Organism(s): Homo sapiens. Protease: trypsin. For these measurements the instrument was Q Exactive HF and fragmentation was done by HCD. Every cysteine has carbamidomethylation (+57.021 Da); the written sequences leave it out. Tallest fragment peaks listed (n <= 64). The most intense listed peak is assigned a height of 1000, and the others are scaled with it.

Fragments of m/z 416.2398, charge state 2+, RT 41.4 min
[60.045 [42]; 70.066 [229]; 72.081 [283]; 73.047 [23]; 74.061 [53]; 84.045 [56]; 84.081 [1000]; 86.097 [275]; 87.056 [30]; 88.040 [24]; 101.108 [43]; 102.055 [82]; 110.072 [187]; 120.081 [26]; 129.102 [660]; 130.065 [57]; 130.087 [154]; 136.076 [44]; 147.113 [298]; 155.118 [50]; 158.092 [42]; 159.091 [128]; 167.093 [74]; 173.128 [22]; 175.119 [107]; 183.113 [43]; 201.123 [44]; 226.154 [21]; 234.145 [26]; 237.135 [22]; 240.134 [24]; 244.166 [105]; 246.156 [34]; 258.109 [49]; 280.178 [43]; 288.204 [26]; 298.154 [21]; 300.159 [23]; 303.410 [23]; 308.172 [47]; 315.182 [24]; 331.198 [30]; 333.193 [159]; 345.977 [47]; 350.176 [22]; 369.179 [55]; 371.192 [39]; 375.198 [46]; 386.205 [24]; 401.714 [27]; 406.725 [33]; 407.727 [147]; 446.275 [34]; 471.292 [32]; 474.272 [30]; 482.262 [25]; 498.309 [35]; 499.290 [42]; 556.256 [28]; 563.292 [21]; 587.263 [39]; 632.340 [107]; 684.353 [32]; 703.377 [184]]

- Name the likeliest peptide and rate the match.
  {"KAGEIWK": "secure"}

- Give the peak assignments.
  84.045 = imm(E-H2O) | 84.081 = imm(K-NH3) | 86.097 = imm(L/I) | 101.108 = a1 | 102.055 = imm(E) | 129.102 = y1-H2O | 130.087 = y1-NH3 | 147.113 = y1 | 159.091 = imm(W) | 183.113 = b2-NH3 | 240.134 = b3-NH3 | 258.109 = int. AGE | 315.182 = y2-H2O | 333.193 = y2 | 369.179 = b4-NH3 | 371.192 = int. AGEI | 386.205 = b4 | 407.727 = parent-NH3 2+ | 446.275 = y3 | 471.292 = a5 | 482.262 = b5-NH3 | 499.290 = b5 | 632.340 = y5 | 703.377 = y6

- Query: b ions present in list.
  b4 and b5.

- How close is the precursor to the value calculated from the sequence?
  From the calculated m/z, 416.2398, an error of 0.0 ppm follows.

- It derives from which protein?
  FACT complex subunit SSRP1 (SSRP1, Q08945), residues 580 to 586.

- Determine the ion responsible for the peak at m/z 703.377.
  m/z 703.377 is identified as y6, representing the last 6 residues (AGEIWK), charge 1+.